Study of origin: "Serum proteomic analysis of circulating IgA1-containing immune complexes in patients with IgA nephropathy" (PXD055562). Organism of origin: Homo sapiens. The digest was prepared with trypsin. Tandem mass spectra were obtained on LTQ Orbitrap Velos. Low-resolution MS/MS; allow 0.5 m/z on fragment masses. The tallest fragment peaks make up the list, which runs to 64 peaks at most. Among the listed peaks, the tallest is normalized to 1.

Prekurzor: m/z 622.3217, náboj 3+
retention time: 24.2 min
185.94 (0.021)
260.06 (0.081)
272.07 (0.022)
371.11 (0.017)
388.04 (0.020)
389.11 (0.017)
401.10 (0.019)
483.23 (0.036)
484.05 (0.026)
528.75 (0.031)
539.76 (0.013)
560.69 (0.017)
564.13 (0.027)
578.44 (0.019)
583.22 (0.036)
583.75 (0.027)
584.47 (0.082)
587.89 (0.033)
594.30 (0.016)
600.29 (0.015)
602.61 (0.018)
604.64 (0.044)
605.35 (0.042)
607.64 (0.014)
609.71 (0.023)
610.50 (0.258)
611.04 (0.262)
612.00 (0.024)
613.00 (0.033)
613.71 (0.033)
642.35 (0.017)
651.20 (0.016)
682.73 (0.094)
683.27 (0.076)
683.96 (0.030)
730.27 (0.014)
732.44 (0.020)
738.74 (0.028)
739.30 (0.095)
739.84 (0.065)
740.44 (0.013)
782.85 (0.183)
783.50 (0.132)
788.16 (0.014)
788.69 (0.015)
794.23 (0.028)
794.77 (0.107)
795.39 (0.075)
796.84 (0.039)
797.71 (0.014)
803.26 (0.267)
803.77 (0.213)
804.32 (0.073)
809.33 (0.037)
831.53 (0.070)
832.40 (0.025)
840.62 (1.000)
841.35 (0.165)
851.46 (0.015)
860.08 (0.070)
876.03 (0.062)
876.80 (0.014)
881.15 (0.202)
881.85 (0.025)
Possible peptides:
1) NADSLQASLRPHADELK [99%]
Modified residues: none
Molecular formula: C78H129N25O28
Error: -0.3 ppm
Intensity explained: 46%
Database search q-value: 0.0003
Source protein: Apolipoprotein A-IV (APOA4, P06727)
Location: 171-187
Taxon: Homo sapiens
Peptide ends: one end was not made by the enzyme
Residues whose order the peaks leave open: Q6-R10, P11-E15
Peak assignments:
ion	m/z
y2	260.06
y7	809.33
y12++	682.73
y14++	782.85
y15++	840.62
y16++	876.03
y16+++	584.47
b2	185.94
b4	388.04
b10++	528.75
b15++	803.26
b16++	860.08
y13++ or b14++	739.30
b15-H2O++ or b15-NH3++	794.77